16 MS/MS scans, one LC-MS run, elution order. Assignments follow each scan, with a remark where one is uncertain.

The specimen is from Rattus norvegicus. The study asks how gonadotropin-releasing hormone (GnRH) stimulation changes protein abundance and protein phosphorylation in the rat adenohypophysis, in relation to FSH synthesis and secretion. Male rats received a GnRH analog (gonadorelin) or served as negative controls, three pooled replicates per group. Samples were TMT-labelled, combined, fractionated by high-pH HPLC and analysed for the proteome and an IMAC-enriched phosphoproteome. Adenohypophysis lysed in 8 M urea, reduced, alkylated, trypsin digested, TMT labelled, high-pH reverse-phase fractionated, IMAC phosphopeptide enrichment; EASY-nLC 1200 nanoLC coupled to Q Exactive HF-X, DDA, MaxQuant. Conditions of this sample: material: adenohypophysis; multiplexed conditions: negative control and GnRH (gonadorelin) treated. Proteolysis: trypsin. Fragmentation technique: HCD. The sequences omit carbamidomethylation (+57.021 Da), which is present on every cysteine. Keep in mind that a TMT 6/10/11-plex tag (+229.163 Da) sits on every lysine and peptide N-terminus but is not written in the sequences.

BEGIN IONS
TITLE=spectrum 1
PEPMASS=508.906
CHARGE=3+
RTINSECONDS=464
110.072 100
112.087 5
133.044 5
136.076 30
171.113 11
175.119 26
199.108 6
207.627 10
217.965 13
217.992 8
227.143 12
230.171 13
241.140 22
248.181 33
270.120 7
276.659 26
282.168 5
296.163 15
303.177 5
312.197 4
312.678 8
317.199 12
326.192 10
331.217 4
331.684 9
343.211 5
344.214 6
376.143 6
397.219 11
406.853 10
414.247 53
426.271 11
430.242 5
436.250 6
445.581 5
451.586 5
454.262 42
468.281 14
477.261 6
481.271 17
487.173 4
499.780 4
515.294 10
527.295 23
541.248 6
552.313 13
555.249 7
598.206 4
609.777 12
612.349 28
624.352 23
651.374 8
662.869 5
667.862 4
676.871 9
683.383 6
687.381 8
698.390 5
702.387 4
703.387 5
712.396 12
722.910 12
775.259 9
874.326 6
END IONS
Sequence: NHAVVCQGCHN
P(correct): 99%
Residues whose order the peaks leave open: C6-Q7, G8-C9, H10-N11
Explained peaks: Imm-H 110.07, b(3)(2+) 276.66, b(2)(2+) 241.14, b(2) 481.27, b(3) 552.31, intact tag 230.17, b(4)(2+) 326.19, y(6) 775.26, b(4) 651.37, y(2) 270.12, b(1) 344.21, y(7) 874.33, Imm-C(cam) 133.04, y(5)-17 598.21, y(4) 487.17

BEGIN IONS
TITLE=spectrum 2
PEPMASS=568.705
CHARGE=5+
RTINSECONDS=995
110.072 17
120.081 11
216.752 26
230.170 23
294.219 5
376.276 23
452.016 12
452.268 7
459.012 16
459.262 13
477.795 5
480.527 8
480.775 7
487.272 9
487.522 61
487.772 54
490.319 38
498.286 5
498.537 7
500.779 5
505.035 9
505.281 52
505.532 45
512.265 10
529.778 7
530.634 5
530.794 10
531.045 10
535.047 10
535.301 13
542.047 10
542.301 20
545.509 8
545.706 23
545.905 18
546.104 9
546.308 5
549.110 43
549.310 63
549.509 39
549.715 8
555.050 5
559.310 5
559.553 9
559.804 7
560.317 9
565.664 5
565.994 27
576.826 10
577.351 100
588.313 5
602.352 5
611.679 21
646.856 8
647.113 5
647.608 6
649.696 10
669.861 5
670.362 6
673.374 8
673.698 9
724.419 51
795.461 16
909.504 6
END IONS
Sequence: KHTEES[+79.9663]GEKHNAFSNK
P(correct): 90%
Protein match: Secretogranin-1 (Chgb, O35314); Residues whose order the peaks leave open: H2-E4, E5-S6, G7-H10
Explained peaks: y(3) 577.35, precursor-98(5+)+i 549.31, y(4) 724.42, precursor-98(5+) 549.11, precursor-98(5+)+2i 549.51, y(2) 490.32, y(1) 376.28, intact tag 230.17, Imm-H 110.07, y(5) 795.46, Imm-F 120.08, b(6)-98(2+) 576.83, precursor-98(5+)+3i 549.72, b(8)-98(2+)+i 670.36, y(6) 909.50, b(8)-98(2+) 669.86, b(4)(2+) 477.80, y(10)(3+) 530.63, b(1)(2+) 294.22

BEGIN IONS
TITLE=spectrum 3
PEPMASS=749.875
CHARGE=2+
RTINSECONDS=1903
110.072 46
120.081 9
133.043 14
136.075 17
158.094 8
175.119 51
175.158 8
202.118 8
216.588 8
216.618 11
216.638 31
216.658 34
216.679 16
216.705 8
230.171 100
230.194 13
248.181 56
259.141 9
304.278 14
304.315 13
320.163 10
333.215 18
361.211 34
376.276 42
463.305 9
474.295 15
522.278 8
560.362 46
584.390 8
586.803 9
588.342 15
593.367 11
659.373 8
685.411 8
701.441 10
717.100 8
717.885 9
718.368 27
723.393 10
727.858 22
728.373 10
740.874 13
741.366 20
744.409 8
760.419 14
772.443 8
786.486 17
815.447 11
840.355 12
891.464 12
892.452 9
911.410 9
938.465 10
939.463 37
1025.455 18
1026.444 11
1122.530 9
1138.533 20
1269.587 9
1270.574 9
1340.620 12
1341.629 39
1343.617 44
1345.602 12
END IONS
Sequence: MLNATMCATTR
P(correct): 99%
Protein match: Serine--tRNA ligase, cytoplasmic (Sars1, Q6P799); Residues whose order the peaks leave open: C7-A8
Explained peaks: intact tag 230.17, y(1) 175.12, b(1) 361.21, precursor-17(2+) 741.37, y(10) 1138.53, y(9) 1025.46, a(1) 333.22, b(3) 588.34, b(2) 474.30, Imm-C(cam) 133.04, b(5) 760.42, precursor-18(2+) 740.87, b(6) 891.46, y(8) 911.41, b(8) 1122.53, y(2)-17 259.14, b(4) 659.37, y(1)-17 158.09

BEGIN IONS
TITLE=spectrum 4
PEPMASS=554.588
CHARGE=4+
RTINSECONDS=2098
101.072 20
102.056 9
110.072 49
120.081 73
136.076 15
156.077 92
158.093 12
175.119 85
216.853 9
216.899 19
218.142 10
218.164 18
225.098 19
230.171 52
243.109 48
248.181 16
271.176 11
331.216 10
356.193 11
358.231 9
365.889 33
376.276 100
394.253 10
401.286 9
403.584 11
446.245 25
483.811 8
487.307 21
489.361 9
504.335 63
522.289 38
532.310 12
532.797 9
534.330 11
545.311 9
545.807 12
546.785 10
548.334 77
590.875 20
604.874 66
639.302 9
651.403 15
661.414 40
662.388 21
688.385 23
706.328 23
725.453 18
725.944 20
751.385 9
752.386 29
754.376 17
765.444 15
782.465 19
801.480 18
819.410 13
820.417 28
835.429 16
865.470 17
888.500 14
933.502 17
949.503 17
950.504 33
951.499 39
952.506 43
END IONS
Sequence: IKHEEILQNFQK isolated at M+1
P(correct): 99%
Residues whose order the peaks leave open: I1-E4
Explained peaks: y(1) 376.28, b(5)(2+) 548.33, Imm-F 120.08, b(6)(2+) 604.87, y(2) 504.34, intact tag 230.17, Imm-H 110.07, b(7)(2+) 661.41, b(5)(3+) 365.89, y(2)-17 487.31, Imm-Q 101.07, b(9)(2+) 782.47, b(8)(2+) 725.45, y(3) 651.40, y(4) 765.44, b(6)(3+) 403.58, internal-LQN 356.19, Imm-E 102.06, b(4)(2+) 483.81

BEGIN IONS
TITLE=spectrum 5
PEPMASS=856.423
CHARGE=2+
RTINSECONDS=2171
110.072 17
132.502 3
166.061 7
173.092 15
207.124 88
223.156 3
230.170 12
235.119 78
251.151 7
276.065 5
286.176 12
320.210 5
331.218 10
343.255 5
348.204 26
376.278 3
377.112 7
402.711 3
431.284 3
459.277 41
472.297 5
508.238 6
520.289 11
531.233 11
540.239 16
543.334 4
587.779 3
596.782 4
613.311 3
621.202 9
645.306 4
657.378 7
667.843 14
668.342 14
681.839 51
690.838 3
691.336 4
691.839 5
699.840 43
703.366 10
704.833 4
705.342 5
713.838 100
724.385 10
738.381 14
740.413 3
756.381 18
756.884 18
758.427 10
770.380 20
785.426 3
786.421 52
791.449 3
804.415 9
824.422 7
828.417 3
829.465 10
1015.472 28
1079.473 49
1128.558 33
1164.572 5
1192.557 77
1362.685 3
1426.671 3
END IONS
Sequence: TQPM[+15.9949]TCDLPHLPG
P(correct): 95%
Residues whose order the peaks leave open: P3-M4, C6-D7, P9-H10, P12-G13
Explained peaks: b(10)(2+) 713.84, b(8) 1192.56, b(7) 1079.47, b(2) 459.28, b(8)-64 1128.56, b(7)-64 1015.47, internal-LPH 348.20, b(11)(2+) 770.38, Imm-H 110.07, y(2) 173.09, y(3) 286.18, intact tag 230.17, y(5) 520.29, b(4) 703.37, b(1) 331.22, internal-PM[+15.9949]TCD 621.20, b(5) 804.42, precursor-64(2+) 824.42, internal-TCD 377.11, b(10)-18(2+) 704.83, a(2) 431.28, b(10) 1426.67, b(5)-64 740.41

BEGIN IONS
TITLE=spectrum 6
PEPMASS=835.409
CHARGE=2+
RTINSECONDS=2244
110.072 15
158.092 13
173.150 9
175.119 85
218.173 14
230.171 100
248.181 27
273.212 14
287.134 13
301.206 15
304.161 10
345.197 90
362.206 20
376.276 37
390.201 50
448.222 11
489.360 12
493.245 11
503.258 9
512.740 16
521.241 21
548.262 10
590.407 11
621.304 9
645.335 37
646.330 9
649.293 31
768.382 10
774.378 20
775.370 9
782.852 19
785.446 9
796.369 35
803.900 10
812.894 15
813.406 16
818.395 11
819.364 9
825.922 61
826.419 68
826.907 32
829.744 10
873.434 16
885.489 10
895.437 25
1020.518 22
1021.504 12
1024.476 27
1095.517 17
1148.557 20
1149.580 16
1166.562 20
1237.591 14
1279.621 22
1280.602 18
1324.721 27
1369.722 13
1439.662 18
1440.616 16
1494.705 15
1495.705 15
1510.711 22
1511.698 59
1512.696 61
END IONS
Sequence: CMQFVEAAAQER isolated at M+1
P(correct): 99%
Residues whose order the peaks leave open: none
Explained peaks: intact tag 230.17, y(1) 175.12, b(1) 390.20, y(6) 645.34, b(4) 796.37, b(3) 649.29, b(6) 1024.48, b(5) 895.44, y(11) 1279.62, y(9) 1020.52, b(2) 521.24, a(1) 362.21, y(7) 774.38, y(10) 1148.56, b(8) 1166.56, b(7) 1095.52, y(8) 873.43, b(11)+i 1495.71, b(11) 1494.71, b(9) 1237.59, y(2)-17 287.13, y(1)-17 158.09, a(2) 493.25, y(2) 304.16, y(4) 503.26, a(3) 621.30

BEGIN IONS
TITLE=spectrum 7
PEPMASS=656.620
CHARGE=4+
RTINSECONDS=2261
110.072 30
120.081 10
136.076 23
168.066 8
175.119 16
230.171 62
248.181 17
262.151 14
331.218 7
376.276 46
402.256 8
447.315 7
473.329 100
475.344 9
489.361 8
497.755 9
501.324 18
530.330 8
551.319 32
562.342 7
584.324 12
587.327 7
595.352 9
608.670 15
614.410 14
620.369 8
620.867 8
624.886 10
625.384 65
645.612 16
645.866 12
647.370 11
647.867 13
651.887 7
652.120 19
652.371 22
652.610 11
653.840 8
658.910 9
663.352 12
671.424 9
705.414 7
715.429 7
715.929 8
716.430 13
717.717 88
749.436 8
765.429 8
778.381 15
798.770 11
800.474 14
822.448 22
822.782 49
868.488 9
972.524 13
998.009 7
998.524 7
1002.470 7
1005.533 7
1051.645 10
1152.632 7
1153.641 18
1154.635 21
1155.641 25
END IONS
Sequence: not identified

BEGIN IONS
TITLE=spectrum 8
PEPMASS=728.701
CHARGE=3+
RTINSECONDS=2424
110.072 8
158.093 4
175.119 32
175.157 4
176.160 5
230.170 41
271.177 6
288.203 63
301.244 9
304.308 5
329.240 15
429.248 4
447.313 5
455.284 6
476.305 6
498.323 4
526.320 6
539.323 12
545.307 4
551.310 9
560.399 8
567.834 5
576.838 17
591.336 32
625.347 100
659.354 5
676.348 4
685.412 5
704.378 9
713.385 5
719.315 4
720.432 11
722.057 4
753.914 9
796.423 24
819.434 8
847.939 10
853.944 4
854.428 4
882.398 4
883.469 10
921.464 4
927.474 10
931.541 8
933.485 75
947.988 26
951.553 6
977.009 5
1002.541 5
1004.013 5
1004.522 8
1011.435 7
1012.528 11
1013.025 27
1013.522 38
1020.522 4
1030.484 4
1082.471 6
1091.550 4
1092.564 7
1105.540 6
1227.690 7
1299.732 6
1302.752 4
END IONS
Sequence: EMDNYEAPFHCLAK isolated at M+1
P(correct): 80%
Explained peaks: intact tag 230.17, y(4) 720.43, y(7)(2+) 551.31, Imm-H 110.07, y(3) 560.40, b(6) 1011.44, b(7) 1082.47, y(2) 447.31, y(5)(2+) 429.25, b(5) 882.40

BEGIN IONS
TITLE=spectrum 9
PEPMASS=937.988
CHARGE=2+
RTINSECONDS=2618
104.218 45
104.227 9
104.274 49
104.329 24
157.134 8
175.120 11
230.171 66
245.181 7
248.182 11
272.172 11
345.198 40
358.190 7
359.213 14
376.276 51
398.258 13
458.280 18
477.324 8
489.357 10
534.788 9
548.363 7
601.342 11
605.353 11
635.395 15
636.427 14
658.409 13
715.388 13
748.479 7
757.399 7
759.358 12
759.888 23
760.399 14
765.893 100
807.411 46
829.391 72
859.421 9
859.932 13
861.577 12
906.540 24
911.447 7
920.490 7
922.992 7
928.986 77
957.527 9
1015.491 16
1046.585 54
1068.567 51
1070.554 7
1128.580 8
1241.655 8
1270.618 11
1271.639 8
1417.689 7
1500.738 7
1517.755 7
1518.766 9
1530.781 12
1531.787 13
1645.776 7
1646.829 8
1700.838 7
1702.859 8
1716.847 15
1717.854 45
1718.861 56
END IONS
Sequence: DLFSDGHSEFLK with a sodium ion in place of a proton (+21.982 Da) (unlocalised)
P(correct): 90%
Protein match: Protein disulfide-isomerase A3 (Pdia3, P11598)
Explained peaks: y(11)(2+) 765.89, precursor-18(2+) 928.99, intact tag 230.17, y(1) 376.28, y(7) 1068.57, b(5) 807.41, b(1) 345.20, b(2) 458.28, y(3) 636.43, y(11)+i 1531.79, y(11) 1530.78, y(9) 1270.62, b(3) 605.35, y(2) 489.36, y(7)(2+) 534.79, y(10) 1417.69

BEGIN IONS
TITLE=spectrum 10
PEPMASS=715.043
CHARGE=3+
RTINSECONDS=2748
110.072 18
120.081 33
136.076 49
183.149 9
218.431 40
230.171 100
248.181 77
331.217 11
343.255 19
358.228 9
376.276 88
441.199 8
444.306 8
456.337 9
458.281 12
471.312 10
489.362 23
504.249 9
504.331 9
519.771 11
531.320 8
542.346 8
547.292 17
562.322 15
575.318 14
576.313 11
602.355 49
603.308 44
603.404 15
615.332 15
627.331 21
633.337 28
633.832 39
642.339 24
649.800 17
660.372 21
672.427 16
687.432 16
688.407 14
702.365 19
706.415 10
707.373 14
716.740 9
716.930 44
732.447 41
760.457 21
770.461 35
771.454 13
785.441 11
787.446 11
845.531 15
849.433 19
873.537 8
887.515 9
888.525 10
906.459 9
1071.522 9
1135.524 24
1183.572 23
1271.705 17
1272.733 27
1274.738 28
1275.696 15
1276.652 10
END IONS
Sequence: VGNDSFGNN[+0.9840]YIENLK
P(correct): 55%
Also possible: VGNDSFGN[+0.9840]NYIENLK, probability 45%
Same sequence; the site is what is uncertain.
Explained peaks, taking the likeliest candidate: intact tag 230.17, y(1) 376.28, Imm-Y 136.08, y(4) 732.45, Imm-F 120.08, b(9) 1135.52, y(2) 489.36, b(6) 849.43, b(5) 702.37, y(5) 845.53, y(3) 603.40, b(4) 615.33, y(7)(2+) 562.32, b(7) 906.46

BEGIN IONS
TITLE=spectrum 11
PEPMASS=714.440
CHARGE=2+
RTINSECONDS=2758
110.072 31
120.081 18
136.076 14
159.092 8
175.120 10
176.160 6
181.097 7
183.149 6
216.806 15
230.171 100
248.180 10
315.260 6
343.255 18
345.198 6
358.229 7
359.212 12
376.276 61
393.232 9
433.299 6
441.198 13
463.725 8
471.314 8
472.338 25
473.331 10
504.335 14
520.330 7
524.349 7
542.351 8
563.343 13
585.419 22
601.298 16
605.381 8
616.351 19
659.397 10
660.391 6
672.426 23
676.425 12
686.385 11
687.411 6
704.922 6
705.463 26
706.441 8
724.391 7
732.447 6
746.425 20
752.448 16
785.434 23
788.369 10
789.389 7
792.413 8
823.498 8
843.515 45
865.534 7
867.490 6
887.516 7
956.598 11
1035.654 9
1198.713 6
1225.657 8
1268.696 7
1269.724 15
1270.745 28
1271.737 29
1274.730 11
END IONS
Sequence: YGLIFTQK
P(correct): 99%
Protein match: Non-selective voltage-gated ion channel VDAC3 (Vdac3, Q9R1Z0); Residues whose order the peaks leave open: G2-L3
Explained peaks: intact tag 230.17, y(1) 376.28, Imm-F 120.08, y(4) 752.45, y(2) 504.34, Imm-Y 136.08, b(3) 563.34, b(4) 676.43, b(1) 393.23, y(7) 1035.65, y(3) 605.38, b(5) 823.50, y(5) 865.53

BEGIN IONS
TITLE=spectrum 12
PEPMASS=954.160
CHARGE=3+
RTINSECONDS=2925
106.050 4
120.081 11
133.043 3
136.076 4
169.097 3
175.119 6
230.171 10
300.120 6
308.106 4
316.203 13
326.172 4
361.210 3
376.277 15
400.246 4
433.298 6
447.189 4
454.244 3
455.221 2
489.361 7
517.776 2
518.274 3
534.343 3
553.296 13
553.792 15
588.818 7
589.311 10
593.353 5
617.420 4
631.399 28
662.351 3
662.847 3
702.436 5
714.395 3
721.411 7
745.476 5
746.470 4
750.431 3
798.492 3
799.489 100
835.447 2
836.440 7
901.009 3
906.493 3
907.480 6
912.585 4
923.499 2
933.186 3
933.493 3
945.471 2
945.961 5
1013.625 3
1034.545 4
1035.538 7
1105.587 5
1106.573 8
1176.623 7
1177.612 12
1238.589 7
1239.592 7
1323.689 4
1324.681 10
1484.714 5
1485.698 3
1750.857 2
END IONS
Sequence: YSIQN[+0.9840]AQAAFCFSETIPAPTGK
P(correct): 98%
Protein match: Somatotropin (Gh1, P01244); Residues whose order the peaks leave open: Y1-I3, F12-E14
Explained peaks: y(6) 799.49, y(4) 631.40, y(1) 376.28, y(4)(2+) 316.20, b(9) 1177.61, Imm-F 120.08, b(10) 1324.68, intact tag 230.17, b(8) 1106.57, b(4) 721.41, b(5) 836.44, b(7) 1035.54, b(6) 907.48, y(2) 433.30, b(3) 593.35, b(11) 1484.71, y(5) 702.44, Imm-Y 136.08, internal-FC 308.11, y(7) 912.59, y(6)(2+) 400.25, Imm-C(cam) 133.04, internal-PA 169.10, y(3) 534.34, y(8) 1013.63

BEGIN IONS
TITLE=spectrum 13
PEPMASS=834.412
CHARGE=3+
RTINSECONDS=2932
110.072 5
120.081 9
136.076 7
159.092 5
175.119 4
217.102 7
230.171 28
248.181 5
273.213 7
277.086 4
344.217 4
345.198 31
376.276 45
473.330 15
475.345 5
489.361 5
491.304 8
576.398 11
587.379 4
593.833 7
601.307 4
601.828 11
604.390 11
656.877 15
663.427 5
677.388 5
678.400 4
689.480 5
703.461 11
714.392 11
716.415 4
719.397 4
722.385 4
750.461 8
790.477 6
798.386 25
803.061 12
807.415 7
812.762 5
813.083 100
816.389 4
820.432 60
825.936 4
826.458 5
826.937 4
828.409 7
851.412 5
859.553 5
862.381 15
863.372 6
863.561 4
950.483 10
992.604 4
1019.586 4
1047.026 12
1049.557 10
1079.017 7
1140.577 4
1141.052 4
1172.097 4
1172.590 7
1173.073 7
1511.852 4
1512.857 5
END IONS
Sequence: DPTGM[+15.9949]DPDDIWQLSSSLK plus a sodium ion in place of a proton (+21.982 Da), site not determined
P(correct): 35%
Explained peaks: precursor-64(3+) 813.08, y(12)(2+) 820.43, y(1) 376.28, b(1) 345.20, intact tag 230.17, b(6)-64 798.39, b(6) 862.38, y(17)-64(2+) 1047.03, y(3) 576.40, y(10)(2+) 714.39, y(5) 750.46, y(17)(2+) 1079.02, precursor-18(3+) 828.41, Imm-W 159.09, y(2) 489.36, y(4) 663.43

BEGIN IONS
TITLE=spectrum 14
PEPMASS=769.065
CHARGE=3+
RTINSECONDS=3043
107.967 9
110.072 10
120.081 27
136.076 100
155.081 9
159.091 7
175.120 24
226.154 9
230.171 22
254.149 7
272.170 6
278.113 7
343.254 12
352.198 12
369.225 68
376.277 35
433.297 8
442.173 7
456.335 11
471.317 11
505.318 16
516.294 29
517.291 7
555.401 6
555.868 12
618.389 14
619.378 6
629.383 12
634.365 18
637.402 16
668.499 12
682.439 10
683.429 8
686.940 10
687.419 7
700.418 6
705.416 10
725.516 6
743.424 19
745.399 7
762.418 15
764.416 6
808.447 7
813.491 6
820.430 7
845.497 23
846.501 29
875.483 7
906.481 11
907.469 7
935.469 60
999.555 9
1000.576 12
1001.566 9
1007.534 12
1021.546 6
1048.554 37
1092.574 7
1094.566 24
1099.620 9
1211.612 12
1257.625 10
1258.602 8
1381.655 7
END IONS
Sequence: LQFSN[+0.9840]DIYSTYNLFPPR
P(correct): 98%
Residues whose order the peaks leave open: none
Explained peaks: Imm-Y 136.08, y(3) 369.23, b(6) 935.47, b(7) 1048.55, y(4) 516.29, Imm-F 120.08, y(9) 1094.57, y(1) 175.12, intact tag 230.17, y(6) 743.42, b(3) 618.39, y(3)-17 352.20, b(8) 1211.61, y(8) 1007.53, y(5) 629.38, b(1) 343.25, b(2) 471.32, y(7) 906.48, b(4) 705.42, y(10) 1257.63, a(6) 907.47, b(5) 820.43, internal-YN 278.11, y(2) 272.17

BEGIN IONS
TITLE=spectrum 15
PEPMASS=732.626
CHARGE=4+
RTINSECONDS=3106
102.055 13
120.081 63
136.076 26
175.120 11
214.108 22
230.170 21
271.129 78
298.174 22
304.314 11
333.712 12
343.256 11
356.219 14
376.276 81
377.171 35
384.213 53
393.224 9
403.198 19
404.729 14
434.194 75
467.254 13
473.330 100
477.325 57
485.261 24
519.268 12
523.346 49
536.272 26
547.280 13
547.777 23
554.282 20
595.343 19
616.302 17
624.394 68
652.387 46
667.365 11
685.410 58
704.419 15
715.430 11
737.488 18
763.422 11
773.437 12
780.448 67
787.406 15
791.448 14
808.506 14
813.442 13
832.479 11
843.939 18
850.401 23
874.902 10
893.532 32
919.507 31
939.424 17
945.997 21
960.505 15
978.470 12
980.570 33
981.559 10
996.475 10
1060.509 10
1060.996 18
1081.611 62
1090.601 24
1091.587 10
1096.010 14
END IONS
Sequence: LHDVNNDGFLDEQELEALFTK plus a sodium ion in place of a proton (+21.982 Da), site not determined
P(correct): 90%
Protein match: Nucleobindin-2 (Nucb2, Q9JI85)
Explained peaks: y(1) 376.28, y(3) 624.39, Imm-F 120.08, y(2) 477.33, b(8)(2+) 547.78, b(3)(2+) 298.17, y(14)(2+) 946.00, intact tag 230.17, b(3) 595.34, y(12)(2+) 843.94, y(4) 737.49, b(14)(2+) 939.42, y(11)(2+) 787.41, b(5)(2+) 404.73, b(17)(2+) 1096.01, y(5) 808.51, Imm-E 102.06, b(7)(2+) 519.27, b(1) 343.26, b(13)(2+) 874.90, b(16)(2+) 1060.51

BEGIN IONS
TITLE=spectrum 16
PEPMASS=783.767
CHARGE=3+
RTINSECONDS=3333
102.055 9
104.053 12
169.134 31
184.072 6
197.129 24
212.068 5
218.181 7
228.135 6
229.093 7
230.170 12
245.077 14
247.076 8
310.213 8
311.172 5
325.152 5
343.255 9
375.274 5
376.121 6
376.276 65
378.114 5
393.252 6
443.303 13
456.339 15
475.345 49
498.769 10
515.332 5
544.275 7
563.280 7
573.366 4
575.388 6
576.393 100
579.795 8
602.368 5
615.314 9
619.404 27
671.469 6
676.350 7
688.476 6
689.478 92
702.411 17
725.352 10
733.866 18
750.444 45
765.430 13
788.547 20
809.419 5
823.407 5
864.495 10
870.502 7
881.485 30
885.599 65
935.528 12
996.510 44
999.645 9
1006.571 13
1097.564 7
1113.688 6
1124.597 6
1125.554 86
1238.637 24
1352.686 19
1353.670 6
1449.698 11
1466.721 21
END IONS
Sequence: MLVEPACGAALAAVYSGILGR isolated at M+1
P(correct): 90%
Protein match: Serine dehydratase-like (Sdsl, A0A6N3IN21); Residues whose order the peaks leave open: M1-V3, P5-A6, C7-L11, G17-R21
Explained peaks: b(4) 702.41, y(10) 1006.57, y(7) 765.43, intact tag 230.17, Imm-M 104.05, y(9) 935.53, y(8) 864.50, Imm-E 102.06, b(6) 870.50, y(6) 602.37, y(5) 515.33, b(3) 573.37